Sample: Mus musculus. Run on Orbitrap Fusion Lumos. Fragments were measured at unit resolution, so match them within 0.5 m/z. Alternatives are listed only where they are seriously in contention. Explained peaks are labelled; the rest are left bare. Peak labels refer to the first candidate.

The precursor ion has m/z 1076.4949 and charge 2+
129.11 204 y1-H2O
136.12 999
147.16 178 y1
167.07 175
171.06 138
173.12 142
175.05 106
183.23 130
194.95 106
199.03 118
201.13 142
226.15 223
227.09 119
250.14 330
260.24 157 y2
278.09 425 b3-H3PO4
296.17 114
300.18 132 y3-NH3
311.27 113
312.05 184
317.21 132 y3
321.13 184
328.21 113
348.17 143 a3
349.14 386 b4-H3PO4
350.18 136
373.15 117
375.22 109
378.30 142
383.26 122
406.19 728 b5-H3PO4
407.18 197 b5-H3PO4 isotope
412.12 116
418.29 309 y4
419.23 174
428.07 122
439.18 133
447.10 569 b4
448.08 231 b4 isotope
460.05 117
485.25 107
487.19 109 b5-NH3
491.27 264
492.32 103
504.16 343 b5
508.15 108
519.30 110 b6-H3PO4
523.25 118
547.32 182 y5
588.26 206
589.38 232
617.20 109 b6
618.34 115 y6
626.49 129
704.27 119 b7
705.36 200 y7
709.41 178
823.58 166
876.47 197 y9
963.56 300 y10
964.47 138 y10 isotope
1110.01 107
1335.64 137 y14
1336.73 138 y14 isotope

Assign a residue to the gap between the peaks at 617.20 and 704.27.
The residue matching the gap of 87.07 is serine (S), residue mass 87.03.

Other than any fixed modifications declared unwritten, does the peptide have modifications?
Reportable modification: yes; cyclisation to pyroglutamate on the N-terminus and phosphorylation on S2.

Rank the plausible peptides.
(-17.03)-QS(+79.97)PAGISLGSDISGNSAETGLK (confident)

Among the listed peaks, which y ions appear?
y1, y2, y3, y4, y5, y6, y7, y9, y10 and y14.

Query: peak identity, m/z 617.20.
The m/z 617.20 peak is b6, meaning the first 6 residues (QSPAGI), charge 1+.

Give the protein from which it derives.
AP-4 complex subunit epsilon-1 (Ap4e1, Q80V94), residues 674 to 695.